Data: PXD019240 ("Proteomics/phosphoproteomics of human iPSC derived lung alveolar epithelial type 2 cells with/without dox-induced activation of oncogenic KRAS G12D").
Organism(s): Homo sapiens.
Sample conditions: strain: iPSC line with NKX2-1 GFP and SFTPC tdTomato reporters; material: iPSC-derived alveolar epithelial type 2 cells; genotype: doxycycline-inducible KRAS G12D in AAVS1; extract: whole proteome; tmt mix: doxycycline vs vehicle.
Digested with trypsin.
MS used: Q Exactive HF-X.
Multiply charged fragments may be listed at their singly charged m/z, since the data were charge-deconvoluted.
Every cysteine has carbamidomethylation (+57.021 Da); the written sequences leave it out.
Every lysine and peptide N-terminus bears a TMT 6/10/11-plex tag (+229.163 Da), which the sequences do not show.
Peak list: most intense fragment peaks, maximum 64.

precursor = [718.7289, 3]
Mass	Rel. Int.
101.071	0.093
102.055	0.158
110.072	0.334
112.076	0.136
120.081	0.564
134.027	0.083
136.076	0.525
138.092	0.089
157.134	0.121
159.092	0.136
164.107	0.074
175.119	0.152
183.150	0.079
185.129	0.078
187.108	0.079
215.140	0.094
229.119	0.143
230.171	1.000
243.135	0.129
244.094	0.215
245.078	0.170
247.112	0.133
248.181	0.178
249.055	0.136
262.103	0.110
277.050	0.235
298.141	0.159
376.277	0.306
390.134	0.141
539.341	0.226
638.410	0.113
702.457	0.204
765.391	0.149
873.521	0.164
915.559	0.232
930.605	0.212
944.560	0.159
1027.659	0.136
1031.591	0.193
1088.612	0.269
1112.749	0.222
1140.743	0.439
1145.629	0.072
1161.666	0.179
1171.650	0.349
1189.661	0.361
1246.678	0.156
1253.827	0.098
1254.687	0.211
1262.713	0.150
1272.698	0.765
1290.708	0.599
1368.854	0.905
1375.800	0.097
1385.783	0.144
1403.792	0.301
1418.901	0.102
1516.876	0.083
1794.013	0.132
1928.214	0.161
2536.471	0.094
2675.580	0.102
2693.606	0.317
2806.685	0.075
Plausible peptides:
- ITKEPIIDYFDVQD, probability 0.99
Formula: C94[13C]8H158N18[15N]2O30; Theoretical neutral mass: 2153.1662 Da; Precursor error: -0.6 ppm; Cleavages seen: 7 of 13; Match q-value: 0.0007; From protein: Transcriptional repressor NF-X1 (NFX1, Q12986); Protein positions: 1107-1120; Taxon: Homo sapiens; Order taken from the database: I1-E4, Y9-D11, Q13-D14
Peak assignments: 262.103 (y2) | 930.605 (b4) | 1027.659 (b5) | 1140.743 (b6) | 1253.827 (b7) | 1368.854 (b8) | 1794.013 (b11) | 244.094 (y2-H2O) | 245.078 (y2-NH3) | 1112.749 (a6) | 101.071 (imm. Q) | 102.055 (imm. E) | 120.081 (imm. F) | 136.076 (imm. Y) | 230.171 (whole tag)